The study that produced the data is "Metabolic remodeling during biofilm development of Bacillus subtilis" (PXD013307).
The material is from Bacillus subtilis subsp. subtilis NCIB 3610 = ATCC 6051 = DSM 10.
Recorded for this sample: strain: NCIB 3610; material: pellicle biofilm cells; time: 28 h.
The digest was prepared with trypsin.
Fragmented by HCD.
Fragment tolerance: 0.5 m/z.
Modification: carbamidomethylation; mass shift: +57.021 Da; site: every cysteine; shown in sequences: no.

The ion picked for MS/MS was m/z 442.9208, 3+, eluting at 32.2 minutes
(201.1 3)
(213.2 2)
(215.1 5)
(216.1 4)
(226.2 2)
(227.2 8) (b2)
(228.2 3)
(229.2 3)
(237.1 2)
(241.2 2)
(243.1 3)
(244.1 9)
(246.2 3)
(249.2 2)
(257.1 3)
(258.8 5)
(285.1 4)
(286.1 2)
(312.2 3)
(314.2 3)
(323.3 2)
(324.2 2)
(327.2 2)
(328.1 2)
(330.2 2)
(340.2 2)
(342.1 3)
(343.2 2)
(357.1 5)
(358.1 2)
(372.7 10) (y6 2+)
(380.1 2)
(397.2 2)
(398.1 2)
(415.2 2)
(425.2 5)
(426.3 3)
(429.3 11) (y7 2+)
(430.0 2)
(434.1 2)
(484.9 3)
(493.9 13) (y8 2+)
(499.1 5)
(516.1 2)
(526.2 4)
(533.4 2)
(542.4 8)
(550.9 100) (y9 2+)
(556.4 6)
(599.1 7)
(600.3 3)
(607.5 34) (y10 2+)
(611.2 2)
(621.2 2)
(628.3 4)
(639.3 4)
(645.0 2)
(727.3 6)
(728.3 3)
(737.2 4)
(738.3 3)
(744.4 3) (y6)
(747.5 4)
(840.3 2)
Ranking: {"LLNEIVENARR": 0.99}
Mods: none
Calculated mass: 1325.7415 Da
Precursor error: -0.7 ppm
Explained intensity: 50%
Backbone bonds with an ion: 5 of 10
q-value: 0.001
Observed mass: 1325.741 Da
Order not shown by the fragments: V6-R11